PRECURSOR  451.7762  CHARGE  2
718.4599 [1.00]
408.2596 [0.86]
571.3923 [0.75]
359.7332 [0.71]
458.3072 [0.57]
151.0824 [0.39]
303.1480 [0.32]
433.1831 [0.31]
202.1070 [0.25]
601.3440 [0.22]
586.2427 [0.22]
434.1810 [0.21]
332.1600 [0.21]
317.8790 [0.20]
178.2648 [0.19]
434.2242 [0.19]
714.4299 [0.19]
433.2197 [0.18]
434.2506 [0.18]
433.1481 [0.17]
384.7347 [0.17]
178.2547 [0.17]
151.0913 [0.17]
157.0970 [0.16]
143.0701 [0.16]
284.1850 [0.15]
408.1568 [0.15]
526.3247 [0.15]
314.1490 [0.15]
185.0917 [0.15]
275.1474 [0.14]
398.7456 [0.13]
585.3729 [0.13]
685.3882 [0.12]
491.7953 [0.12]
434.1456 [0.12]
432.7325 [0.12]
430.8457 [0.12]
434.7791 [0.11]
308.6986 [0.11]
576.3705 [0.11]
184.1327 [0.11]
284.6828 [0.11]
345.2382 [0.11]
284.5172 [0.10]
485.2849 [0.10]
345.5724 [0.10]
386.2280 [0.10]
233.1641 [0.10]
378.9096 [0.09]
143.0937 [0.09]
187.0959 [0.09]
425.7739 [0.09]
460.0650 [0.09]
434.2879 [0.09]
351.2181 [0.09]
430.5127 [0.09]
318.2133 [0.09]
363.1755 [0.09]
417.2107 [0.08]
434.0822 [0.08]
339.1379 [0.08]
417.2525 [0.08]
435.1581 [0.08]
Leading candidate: SPFLRIGL
P(correct): 0.99
Modifications: none
Chemical formula: C43H71N11O10
Explained intensity: 42%
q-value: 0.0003
Order taken from the database: none
Marked peaks:
  157.0970 a2
  185.0917 b2
  314.1490 b3-H2O
  332.1600 b3
  351.2181 y6-NH3++
  359.7332 y6++
  386.2280 b7++
  408.2596 y7++
  458.3072 y4
  571.3923 y5
  601.3440 b5
  714.4299 b6
  718.4599 y6

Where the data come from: Taxonomy: Homo sapiens. Conditions of this sample: material: brain tumor tissue; clinical group: medulloblastoma; extract: HLA class I immunoprecipitation (W6/32). No enzymatic digestion preceded the measurement of these peptides. Acquisition details: instrument Orbitrap Fusion Lumos, fragmentation CID.